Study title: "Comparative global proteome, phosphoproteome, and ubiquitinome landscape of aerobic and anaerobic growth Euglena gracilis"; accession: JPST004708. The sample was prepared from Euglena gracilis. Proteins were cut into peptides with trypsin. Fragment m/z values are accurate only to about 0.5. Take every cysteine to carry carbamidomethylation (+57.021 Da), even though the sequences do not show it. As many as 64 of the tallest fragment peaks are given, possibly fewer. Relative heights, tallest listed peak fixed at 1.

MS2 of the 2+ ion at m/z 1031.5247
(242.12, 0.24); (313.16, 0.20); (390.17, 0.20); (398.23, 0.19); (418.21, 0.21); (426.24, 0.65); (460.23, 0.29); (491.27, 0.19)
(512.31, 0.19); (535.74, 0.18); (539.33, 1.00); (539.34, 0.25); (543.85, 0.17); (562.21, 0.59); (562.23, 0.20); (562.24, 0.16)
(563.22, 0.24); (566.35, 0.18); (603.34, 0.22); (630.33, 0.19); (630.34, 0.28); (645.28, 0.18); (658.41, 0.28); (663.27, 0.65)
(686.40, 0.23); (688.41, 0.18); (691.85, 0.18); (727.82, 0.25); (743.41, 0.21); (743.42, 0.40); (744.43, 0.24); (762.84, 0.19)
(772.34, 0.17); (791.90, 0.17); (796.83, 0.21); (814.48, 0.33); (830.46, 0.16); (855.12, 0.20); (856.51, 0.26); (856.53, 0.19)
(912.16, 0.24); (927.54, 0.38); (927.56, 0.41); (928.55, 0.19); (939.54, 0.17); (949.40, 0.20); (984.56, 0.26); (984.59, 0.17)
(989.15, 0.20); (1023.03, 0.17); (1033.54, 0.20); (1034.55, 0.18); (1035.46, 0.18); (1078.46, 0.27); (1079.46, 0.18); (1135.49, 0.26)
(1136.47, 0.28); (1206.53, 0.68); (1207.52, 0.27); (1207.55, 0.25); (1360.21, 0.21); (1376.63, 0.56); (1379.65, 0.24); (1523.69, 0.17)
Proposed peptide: AGIALLFGLAGETNATGDDQK
Match probability: 99%
Runners-up: n/a
Bonds covered: 13 of 20
Measured neutral mass: 2061.035 Da
Annotated peaks: 390.17 -> y3 | 562.21 -> y5 | 663.27 -> y6 | 949.40 -> y9 | 1078.46 -> y10 | 1135.49 -> y11 | 1206.53 -> y12 | 1376.63 -> y14 | 1523.69 -> y15 | 242.12 -> b3 | 313.16 -> b4 | 426.24 -> b5 | 539.33 -> b6 | 686.40 -> b7 | 743.42 -> b8 | 856.51 -> b9 | 927.56 -> b10 | 984.56 -> b11 | 645.28 -> y6-H2O | 398.23 -> a5 | 658.41 -> a7 | 744.43 -> b8 iso1 | 928.55 -> b10 iso1 | 1079.46 -> y10 iso1 | 1207.52 -> y12 iso1